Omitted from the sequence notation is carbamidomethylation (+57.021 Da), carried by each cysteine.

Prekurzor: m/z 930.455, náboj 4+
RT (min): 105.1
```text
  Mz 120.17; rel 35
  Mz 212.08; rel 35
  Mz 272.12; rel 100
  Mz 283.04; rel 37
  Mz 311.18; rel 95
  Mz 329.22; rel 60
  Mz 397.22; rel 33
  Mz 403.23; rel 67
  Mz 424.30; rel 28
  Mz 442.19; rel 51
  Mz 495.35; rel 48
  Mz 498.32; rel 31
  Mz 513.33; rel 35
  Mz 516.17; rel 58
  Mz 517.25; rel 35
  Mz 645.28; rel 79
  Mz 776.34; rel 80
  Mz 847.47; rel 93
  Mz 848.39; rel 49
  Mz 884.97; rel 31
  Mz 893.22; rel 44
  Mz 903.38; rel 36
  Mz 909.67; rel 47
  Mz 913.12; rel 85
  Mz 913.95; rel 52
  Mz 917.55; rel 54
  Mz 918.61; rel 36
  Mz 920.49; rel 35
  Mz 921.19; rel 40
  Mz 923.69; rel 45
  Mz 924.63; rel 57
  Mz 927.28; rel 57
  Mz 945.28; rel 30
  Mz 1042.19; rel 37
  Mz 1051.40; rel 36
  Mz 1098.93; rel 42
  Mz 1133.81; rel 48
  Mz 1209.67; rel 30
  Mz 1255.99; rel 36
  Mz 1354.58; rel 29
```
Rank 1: GATVIAIMDPYGHEDELKAAAEAGVNTFAMELMPR (0.90)
Mods: none | Monoisotopic mass: 3717.7841 Da | Intensity explained: 50% | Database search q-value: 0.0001 | Observed mass: 3717.791 Da
Interpreted peaks: 120.17 is F immonium | 212.08 is b3-H2O | 272.12 is y2 | 329.22 is b4 | 403.23 is y3 | 424.30 is y7++ or b5-H2O | 442.19 is b5 | 513.33 is b6 | 516.17 is y4 | 645.28 is y5 | 776.34 is y6 | 847.47 is y7 | 848.39 is y7 13C | 917.55 is y25+++ | 945.28 is y18-H2O++ or y18-NH3++ | 1042.19 is b20++ | 1209.67 is y10 | 1255.99 is b25++ | 1354.58 is b27-NH3++ or b27-H2O++

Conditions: In terms of species, the sample is from Methylorubrum extorquens PA1. Sample details: strain: PA1; material: bacterial cells; setting: in planta (Arabidopsis thaliana phyllosphere). Peptides were generated by digestion with trypsin. Fragment spectra were generated by HCD and measured on Orbitrap Fusion. Low-resolution MS/MS; allow 0.5 m/z on fragment masses.